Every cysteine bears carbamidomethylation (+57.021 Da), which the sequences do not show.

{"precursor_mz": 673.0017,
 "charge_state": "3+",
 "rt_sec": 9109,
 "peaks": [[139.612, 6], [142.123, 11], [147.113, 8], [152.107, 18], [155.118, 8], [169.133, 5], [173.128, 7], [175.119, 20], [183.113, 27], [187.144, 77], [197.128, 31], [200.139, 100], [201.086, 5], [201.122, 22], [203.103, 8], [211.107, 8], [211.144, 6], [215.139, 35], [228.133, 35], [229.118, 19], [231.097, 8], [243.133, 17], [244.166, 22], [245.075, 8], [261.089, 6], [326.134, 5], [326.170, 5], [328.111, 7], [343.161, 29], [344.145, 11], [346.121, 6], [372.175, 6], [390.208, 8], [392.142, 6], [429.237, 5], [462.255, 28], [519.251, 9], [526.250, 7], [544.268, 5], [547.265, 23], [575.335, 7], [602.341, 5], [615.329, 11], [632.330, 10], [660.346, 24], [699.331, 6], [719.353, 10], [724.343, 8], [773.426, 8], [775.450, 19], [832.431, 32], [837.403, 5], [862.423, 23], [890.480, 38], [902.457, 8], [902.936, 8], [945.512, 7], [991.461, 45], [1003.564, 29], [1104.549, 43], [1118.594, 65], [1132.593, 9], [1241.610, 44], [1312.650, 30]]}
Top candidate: LTEDFVAHLETELEQSR
Match probability: 99%
Close rivals: none in contention
Modified residues: none
Mass error: +1.6 ppm
Explained intensity: 36%
Cleavages seen: 11 of 16
Residues whose order the peaks leave open: L1-T2, D4-V6, T11-E12, Q15-S16
Fragment ions: 175.119 -> y1, 187.144 -> a2, 197.128 -> b2-H2O, 215.139 -> b2, 326.170 -> b3-H2O, 328.111 -> TED-H2O internal, 346.121 -> TED internal, 372.175 -> ELE internal, 390.208 -> y3, 392.142 -> EDF internal, 519.251 -> y4, 544.268 -> y9-NH3^2, 632.330 -> y5, 837.403 -> y14^2, 862.423 -> y7, 991.461 -> y8, 1104.549 -> y9, 1241.610 -> y10, 1312.650 -> y11

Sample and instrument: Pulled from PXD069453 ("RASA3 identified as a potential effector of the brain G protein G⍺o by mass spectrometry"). Biological source: Mus musculus. Protein cleavage by trypsin. The fragmentation method was HCD, and the measurements were made on Q Exactive Plus.